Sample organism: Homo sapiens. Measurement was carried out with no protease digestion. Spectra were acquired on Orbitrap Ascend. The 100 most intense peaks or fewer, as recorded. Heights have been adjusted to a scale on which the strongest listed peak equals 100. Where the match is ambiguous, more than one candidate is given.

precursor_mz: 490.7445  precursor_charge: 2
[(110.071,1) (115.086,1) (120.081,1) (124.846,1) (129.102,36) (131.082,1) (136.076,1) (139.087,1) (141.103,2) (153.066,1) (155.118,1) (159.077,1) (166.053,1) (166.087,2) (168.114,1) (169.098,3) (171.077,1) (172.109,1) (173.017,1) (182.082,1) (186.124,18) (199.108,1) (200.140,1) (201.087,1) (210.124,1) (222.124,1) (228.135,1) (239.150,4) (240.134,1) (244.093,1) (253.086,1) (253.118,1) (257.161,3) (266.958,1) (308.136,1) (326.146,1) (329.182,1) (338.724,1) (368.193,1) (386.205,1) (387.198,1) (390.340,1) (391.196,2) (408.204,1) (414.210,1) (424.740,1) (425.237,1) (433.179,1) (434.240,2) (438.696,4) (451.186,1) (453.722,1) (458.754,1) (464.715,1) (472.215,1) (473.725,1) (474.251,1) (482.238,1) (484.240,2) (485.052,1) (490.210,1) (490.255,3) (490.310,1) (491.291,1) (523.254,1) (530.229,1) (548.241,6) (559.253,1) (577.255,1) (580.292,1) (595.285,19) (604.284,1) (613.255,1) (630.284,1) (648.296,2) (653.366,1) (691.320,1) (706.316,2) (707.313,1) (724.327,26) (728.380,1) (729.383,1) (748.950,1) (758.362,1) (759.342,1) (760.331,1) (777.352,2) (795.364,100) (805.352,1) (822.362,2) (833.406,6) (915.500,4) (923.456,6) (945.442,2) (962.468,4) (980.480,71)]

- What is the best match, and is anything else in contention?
  - GKAEGRESF	very strong

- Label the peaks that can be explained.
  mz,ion
120.081,imm. F
166.087,y1
168.114,b2-H2O
169.098,b2-NH3
186.124,b2
200.140,KA internal
201.087,AE internal
239.150,b3-H2O
240.134,b3-NH3
253.118,y2
257.161,b3
329.182,KAE internal
368.193,b4-H2O
386.205,b4
408.204,b8++
414.210,AEGR internal
453.722,y8-NH3++
472.215,EGRE internal
595.285,y5
706.316,y6-H2O
707.313,y6-H2O isotope
724.327,y6
777.352,y7-H2O
795.364,y7
923.456,y8
980.480,prec

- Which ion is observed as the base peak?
  Peak m/z 795.364 -> y7: the last 7 residues (AEGRESF), charge 1+.

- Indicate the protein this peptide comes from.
  Nuclear receptor ROR-gamma (RORC, P51449), residues 209 to 217.

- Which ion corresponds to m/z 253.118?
  m/z: 253.118 | Ion: y2 | Description: the last 2 residues (SF), charge 1+